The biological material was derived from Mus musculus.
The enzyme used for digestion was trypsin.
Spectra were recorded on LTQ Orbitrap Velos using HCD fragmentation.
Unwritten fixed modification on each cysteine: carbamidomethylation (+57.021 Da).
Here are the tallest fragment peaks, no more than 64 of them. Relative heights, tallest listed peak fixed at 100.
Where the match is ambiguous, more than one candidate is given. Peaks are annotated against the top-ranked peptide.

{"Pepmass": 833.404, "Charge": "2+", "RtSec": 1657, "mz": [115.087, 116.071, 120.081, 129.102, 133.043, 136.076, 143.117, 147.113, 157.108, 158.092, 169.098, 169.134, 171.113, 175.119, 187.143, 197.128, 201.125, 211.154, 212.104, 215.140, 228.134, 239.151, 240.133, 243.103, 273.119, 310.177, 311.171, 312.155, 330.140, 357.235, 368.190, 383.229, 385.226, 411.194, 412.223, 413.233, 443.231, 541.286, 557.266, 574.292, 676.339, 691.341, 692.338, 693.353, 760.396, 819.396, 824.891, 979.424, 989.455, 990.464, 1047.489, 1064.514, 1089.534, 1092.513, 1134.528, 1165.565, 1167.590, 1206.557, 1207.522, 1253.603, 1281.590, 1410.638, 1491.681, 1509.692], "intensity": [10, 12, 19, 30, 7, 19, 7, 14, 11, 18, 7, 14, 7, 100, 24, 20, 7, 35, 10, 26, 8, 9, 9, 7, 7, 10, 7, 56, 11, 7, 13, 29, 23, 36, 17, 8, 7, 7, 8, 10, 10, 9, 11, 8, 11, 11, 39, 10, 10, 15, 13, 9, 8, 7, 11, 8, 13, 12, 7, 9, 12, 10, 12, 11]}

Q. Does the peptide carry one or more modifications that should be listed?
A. Yes. What should be reported: methylation on E7.

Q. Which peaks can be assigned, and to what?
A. [(175.119, "y1"), (574.292, "y5"), (990.464, "y8"), (1047.489, "y9"), (1134.528, "y10"), (1281.590, "y11"), (1410.638, "y12"), (1509.692, "y13"), (385.226, "b3"), (676.339, "b6"), (819.396, "b7"), (979.424, "b8"), (1092.513, "b9"), (1206.557, "b10"), (1491.681, "b13"), (157.108, "y1-H2O"), (158.092, "y1-NH3"), (273.119, "y2-NH3"), (330.140, "y3-NH3"), (443.231, "y4-NH3"), (557.266, "y5-NH3"), (239.151, "b2-NH3"), (368.190, "b3-NH3"), (1064.514, "a9"), (824.891, "prec-NH3^2"), (143.117, "LG-CO internal"), (171.113, "LG internal"), (228.134, "LN internal"), (120.081, "Imm-F"), (133.043, "Imm-C(cam)")]

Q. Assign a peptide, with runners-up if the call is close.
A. RVEFSGE(me)CLNLGDR (fairly high)